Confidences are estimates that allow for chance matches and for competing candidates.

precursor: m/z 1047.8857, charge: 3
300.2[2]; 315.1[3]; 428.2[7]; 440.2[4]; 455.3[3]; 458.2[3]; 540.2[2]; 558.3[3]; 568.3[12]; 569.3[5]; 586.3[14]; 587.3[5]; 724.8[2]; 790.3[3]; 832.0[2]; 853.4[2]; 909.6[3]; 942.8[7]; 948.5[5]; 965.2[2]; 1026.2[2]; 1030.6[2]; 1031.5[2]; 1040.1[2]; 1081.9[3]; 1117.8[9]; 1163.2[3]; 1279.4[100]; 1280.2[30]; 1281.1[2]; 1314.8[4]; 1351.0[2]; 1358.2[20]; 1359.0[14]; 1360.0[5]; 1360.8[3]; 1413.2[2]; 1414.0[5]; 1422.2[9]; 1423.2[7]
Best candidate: LWQSAPLIADLGALFADSGHDLYLVGGSVR (60%); or none of these (40%)
Ion assignments:
300.2[2] b2; 315.1[3] ?; 428.2[7] b3; 440.2[4] ?; 455.3[3] ?; 458.2[3] y5-17; 540.2[2] ?; 558.3[3] a5; 568.3[12] b5-18; 569.3[5] ?; 586.3[14] b5; 587.3[5] b5 iso1; 724.8[2] ?; 790.3[3] ?; 832.0[2] ?; 853.4[2] ?; 909.6[3] b8; 942.8[7] ?; 948.5[5] y28(3+); 965.2[2] ?; 1026.2[2] ?; 1030.6[2] ?; 1031.5[2] ?; 1040.1[2] ?; 1081.9[3] ?; 1117.8[9] ?; 1163.2[3] ?; 1279.4[100] ?; 1280.2[30] ?; 1281.1[2] ?; 1314.8[4] ?; 1351.0[2] ?; 1358.2[20] y27(2+); 1359.0[14] ?; 1360.0[5] ?; 1360.8[3] ?; 1413.2[2] ?; 1414.0[5] ?; 1422.2[9] y28(2+); 1423.2[7] ?

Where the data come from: Sample origin: Cutibacterium granulosum DSM 20700. Protease for the digest: trypsin. Spectra were recorded on Orbitrap Fusion Lumos using CID fragmentation. Fragment tolerance: 0.5 m/z.